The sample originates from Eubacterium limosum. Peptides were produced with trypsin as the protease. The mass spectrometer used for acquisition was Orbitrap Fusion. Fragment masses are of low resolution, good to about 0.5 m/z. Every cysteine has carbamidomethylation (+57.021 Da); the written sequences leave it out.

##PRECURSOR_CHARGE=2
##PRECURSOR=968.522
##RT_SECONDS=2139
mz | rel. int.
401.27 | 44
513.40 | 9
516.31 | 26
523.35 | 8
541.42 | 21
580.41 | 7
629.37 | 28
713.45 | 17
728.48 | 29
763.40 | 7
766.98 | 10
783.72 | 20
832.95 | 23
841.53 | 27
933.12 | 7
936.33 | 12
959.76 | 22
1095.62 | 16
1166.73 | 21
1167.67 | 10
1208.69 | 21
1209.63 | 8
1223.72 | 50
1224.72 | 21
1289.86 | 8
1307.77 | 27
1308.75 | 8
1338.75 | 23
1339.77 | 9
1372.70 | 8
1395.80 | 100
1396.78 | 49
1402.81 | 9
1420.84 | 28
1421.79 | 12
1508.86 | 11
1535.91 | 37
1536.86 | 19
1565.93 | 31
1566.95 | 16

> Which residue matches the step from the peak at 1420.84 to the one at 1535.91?
The separation is 115.07, consistent with aspartate (D) at residue mass 115.03.

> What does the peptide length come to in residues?
19 residues.

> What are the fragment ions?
{"401.27": "y3", "516.31": "y4", "629.37": "y5", "728.48": "y6", "841.53": "y7", "1166.73": "y10", "1223.72": "y11", "1338.75": "y12", "1395.80": "y13", "1508.86": "y14", "1565.93": "y15", "783.72": "y15++", "832.95": "y16++", "541.42": "b6", "713.45": "b8", "1095.62": "b12", "1208.69": "b13", "1307.77": "b14", "1420.84": "b15", "1535.91": "b16", "523.35": "b6-H2O", "580.41": "b7-H2O", "1289.86": "b14-H2O", "1402.81": "b15-H2O", "513.40": "a6", "959.76": "precursor-H2O++", "1167.67": "y10 isotope", "1209.63": "b13 isotope", "1224.72": "y11 isotope", "1308.75": "b14 isotope", "1339.77": "y12 isotope", "1396.78": "y13 isotope", "1421.79": "b15 isotope", "1536.86": "b16 isotope", "1566.95": "y15 isotope"}

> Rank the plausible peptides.
TGLVGIGDGPEVLVLDPER - 0.99